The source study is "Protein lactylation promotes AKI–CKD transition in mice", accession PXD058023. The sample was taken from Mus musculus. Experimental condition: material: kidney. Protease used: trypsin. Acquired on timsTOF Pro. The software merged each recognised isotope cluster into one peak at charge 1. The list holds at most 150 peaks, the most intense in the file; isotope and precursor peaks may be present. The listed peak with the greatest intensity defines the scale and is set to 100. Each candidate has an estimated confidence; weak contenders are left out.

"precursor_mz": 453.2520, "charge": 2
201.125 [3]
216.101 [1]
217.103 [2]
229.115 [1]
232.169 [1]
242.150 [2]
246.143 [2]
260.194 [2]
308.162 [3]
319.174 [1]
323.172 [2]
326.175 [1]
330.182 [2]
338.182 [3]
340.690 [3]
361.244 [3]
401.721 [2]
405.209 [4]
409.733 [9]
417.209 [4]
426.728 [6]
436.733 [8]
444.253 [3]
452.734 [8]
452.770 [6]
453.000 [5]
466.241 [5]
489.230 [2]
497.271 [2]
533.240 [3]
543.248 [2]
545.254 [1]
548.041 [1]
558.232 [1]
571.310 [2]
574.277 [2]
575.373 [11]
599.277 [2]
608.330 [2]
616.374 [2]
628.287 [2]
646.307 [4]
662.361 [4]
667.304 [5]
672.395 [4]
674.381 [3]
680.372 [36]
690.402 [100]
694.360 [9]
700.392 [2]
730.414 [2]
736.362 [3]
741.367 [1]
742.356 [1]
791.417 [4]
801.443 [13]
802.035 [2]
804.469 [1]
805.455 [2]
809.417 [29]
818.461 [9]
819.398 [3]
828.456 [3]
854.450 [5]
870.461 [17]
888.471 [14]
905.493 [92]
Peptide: SQDK(+86.04)TLK (0.90)
Mods: hydroxyisobutyrylation on K4
Elemental formula: C38H68N10O15
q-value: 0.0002
From protein: Monoglyceride lipase (Mgll, O35678)
Position in protein: 256-262
Protein's organism: Mus musculus
Stretches of unproven order: L6-K7
Labelled peaks: y5 (690.402) | p (905.493) | y6-NH3 (801.443) | y4 (575.373) | y6 (818.461) | y6++ (409.733) | y5-H2O (672.395) | b5 (646.307) | y3 (361.244) | b5-H2O (628.287) | y2 (260.194) | b6-NH3 (742.356) | b4 (545.254) | b6-H2O (741.367) | b2 (216.101)